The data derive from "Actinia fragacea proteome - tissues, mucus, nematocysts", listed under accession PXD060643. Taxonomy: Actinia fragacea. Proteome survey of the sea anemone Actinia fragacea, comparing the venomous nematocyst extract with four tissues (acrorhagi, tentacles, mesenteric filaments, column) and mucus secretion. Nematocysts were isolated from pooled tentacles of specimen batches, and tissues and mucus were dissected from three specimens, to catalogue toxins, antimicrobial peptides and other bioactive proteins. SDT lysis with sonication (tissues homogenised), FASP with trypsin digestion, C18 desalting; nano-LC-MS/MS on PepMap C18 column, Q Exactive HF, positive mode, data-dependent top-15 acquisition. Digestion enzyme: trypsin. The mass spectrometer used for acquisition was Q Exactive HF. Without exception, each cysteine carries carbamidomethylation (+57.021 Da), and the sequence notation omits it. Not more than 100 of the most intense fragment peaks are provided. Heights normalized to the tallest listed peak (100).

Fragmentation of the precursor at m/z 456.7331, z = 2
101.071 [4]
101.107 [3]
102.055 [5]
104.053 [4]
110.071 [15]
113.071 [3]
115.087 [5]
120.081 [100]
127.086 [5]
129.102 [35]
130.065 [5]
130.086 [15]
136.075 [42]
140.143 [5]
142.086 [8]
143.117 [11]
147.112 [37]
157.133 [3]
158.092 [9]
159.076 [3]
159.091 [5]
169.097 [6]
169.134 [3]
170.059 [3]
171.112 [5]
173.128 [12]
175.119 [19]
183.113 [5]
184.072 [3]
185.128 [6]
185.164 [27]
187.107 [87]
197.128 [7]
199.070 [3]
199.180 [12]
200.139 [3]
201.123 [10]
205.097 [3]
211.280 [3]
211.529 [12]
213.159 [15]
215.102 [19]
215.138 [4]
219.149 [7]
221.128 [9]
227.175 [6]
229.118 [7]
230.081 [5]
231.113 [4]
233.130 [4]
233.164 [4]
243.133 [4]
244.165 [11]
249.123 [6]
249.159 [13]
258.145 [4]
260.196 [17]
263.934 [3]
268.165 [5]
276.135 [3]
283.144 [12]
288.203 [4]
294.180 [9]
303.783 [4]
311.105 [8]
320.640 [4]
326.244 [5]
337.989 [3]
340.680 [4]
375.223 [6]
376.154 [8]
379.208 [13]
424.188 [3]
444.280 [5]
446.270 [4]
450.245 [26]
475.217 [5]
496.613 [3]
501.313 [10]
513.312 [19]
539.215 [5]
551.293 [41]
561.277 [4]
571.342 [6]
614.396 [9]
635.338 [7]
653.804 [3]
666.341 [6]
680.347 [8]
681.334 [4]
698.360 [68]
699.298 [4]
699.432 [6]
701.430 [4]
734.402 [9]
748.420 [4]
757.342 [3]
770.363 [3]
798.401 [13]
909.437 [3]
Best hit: DVFTAGFR
Estimated probability: 0.98
PTMs: none; Chemical formula: C42H61N11O12; Matched intensity: 38%; Bond coverage: 5 of 7; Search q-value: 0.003; From protein: Uncharacterized protein LOC116289846 isoform X1 (LOC116289846, A0A6P8HAK7); Observed mass: 911.452 Da
Marked peaks:
120.081: imm(F)
158.092: y1-17
175.119: y1
187.107: a2
215.102: b2
276.135: AGF internal
340.680: y6-18(2+)
379.208: y3
450.245: y4
551.293: y5
680.347: y6-18
681.334: y6-17
698.360: y6